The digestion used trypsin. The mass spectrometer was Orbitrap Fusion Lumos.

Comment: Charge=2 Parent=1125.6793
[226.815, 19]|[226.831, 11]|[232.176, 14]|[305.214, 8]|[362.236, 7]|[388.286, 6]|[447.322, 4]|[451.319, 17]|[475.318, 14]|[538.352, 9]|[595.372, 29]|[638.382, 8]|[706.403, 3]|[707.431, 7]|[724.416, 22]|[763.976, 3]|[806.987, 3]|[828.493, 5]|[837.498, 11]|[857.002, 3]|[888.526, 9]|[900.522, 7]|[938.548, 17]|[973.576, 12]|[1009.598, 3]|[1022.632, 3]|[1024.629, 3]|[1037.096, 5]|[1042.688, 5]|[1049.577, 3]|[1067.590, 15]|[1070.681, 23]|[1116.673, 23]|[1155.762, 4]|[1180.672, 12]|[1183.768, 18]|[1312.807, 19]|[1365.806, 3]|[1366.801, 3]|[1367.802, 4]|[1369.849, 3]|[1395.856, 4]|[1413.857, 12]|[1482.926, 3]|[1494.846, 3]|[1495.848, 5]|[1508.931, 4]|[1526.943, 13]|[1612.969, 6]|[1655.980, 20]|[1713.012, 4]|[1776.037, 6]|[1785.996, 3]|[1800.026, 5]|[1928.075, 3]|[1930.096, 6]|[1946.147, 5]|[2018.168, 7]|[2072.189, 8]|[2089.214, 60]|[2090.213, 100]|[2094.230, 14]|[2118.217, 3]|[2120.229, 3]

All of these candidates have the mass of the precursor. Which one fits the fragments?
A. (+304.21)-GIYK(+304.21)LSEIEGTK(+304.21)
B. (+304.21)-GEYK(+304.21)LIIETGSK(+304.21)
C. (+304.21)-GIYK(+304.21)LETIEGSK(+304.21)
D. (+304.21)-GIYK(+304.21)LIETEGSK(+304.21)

Option C.

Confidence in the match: high, 99%
Marked peaks: 595.37 [y3+], 1070.68 [b4+], 1116.67 [precursor-H2O++], 724.42 [y4+], 1655.98 [b9+], 1312.81 [b6+], 1183.77 [b5+], 938.55 [y6+], 451.32 [y1+], 1067.59 [y7+], 475.32 [b2+], 1526.94 [b8+], 1413.86 [b7+], 1180.67 [y8+], 837.50 [y5+], 538.35 [y2+], 888.53 [y10++], 305.21 [whole tag], 638.38 [b3+], 362.24 [b1+], 707.43 [b7++], 900.52 [b11++], 1612.97 [y9+], 1776.04 [y10+], 1800.03 [b11+], 1042.69 [a4+], 828.49 [b9++], 447.32 [a2+], 1395.86 [b7-H2O+], 1713.01 [b10+], 1508.93 [b8-H2O+], 763.98 [b8++], 857.00 [b10++], 1049.58 [y7-H2O+], 806.99 [y9++], 706.40 [y4-H2O+]